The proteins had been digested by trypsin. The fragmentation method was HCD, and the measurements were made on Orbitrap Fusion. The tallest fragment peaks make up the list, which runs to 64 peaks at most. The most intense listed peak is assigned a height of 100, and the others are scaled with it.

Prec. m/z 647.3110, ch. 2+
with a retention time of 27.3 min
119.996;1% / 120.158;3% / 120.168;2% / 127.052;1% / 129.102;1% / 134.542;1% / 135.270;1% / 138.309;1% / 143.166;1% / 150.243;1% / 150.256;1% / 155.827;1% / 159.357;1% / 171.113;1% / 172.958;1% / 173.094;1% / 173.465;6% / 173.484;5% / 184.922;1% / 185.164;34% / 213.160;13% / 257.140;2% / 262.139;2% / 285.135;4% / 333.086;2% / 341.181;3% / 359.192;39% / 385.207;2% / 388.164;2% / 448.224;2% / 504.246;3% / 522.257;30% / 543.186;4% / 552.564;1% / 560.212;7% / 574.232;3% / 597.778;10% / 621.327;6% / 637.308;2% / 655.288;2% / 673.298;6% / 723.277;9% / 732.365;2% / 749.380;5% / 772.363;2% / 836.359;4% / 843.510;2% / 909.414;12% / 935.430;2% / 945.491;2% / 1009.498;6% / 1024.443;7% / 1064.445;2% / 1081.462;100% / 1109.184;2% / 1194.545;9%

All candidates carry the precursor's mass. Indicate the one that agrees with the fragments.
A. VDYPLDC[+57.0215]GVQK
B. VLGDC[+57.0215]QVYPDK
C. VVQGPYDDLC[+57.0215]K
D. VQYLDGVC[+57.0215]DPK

VLGDC[+57.0215]QVYPDK, listed as B.

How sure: near certain
Ion assignments: {"262.14": "y2", "359.19": "y3", "522.26": "y4", "621.33": "y5", "749.38": "y6", "909.41": "y7", "1024.44": "y8", "1081.46": "y9", "1194.55": "y10", "597.78": "y10²⁺", "213.16": "b2", "385.21": "b4", "673.30": "b6", "772.36": "b7", "935.43": "b8", "129.10": "y1-H2O", "341.18": "y3-H2O", "504.25": "y4-H2O", "1064.45": "y9-NH3", "655.29": "b6-H2O", "185.16": "a2", "171.11": "internal-LG", "333.09": "internal-GDC[+57.0215]", "388.16": "internal-C[+57.0215]QV"}